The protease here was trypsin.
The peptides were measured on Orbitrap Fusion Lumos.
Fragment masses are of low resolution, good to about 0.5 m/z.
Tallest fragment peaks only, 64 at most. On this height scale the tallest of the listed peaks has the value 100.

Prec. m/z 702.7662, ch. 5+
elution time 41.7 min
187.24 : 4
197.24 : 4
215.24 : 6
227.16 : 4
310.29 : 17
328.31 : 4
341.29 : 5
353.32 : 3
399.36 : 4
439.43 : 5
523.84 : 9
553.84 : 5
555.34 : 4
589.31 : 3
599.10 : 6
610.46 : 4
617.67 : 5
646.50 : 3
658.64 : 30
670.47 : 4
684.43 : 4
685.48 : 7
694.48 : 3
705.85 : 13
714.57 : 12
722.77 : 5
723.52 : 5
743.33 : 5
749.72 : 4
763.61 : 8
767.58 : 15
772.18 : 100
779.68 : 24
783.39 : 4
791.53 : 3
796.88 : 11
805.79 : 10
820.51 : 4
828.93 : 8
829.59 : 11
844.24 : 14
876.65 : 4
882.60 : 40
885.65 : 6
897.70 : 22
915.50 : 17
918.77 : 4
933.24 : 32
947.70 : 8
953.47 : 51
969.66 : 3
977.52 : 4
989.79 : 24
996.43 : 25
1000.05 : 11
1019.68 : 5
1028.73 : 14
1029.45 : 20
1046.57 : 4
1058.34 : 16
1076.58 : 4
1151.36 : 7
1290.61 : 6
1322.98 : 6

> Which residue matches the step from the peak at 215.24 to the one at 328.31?
The gap is 113.07, which matches leucine or isoleucine (L/I), residue mass 113.08.

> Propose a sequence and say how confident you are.
1) LTLVPENVDDLWHLAHVLEPGDLVEGDTTRR [99%]

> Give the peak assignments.
y25+++ = 953.47; y23+++ = 882.60; y17++ = 933.24; y12++ = 658.64; y26+++ = 996.43; y14++ = 779.68; y18++ = 989.79; y16++ = 897.70; y24+++ or y8-H2O+ = 915.50; b3-H2O+ = 310.29; y19++ = 1058.34; b7+ = 767.58; y9-H2O+ or y27+++ = 1028.73; y22+++ = 844.24; y21+++ = 805.79; y9++ = 523.84; y15++ = 828.93; y20++ = 1151.36; y23++ = 1322.98; b2+ = 215.24; b3+ = 328.31; a2+ = 187.24; y9+ = 1046.57; b2-H2O+ = 197.24; y6++ = 353.32